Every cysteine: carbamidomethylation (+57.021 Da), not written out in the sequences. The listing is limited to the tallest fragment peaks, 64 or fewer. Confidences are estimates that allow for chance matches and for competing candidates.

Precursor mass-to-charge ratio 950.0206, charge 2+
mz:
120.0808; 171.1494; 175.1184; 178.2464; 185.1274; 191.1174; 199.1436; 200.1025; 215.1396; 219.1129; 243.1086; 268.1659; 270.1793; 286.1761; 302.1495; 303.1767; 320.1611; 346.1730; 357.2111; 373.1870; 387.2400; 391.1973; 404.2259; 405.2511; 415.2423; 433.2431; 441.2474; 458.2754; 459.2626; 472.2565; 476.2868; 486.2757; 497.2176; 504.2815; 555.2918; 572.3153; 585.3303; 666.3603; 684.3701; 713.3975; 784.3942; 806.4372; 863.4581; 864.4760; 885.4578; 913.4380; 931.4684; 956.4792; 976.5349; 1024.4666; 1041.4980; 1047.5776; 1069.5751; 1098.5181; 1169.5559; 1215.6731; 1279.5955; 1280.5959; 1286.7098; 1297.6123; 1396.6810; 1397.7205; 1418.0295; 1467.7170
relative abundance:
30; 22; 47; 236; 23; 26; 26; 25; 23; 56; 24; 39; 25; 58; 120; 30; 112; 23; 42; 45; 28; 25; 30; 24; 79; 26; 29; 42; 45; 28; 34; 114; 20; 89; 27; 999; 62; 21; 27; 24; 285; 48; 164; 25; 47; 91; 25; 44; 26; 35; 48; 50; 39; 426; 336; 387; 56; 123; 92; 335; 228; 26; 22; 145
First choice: VVATNQAPAAIGPYSQAIK
Chance of being right: 90%
Modified residues: none; Explained intensity: 15%; Bonds covered: 8 of 18; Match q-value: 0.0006; Neutral mass: 1898.027 Da
Assignments: 1215.67 y12; 863.46 y8; 1286.71 y13; 1047.58 y10; 806.44 y7; 684.37 b7; 1397.72 y14-NH3; 976.53 y9; 199.14 b2; 270.18 b3; 171.15 a2; 666.36 b7-H2O
Probably mixed in: FATLAVQAGQEPDPATGAR [z=2] - 175.12 y1; 219.11 b2; 303.18 y3; 320.16 b3; 404.23 y4; 433.24 b4; 504.28 b5; 572.32 y6; 784.39 y8; 913.44 y9; 1041.50 y10; 1098.52 y11; 1169.56 y12; 1297.61 y13; 1396.68 y14; 1467.72 y15

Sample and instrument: The sample was obtained from Moorella thermoacetica ATCC 39073. Experimental condition: strain: ATCC 39073. Digestion of the proteins employed trypsin. Mass spectrometer: Orbitrap Fusion Lumos. Fragmentation method: HCD.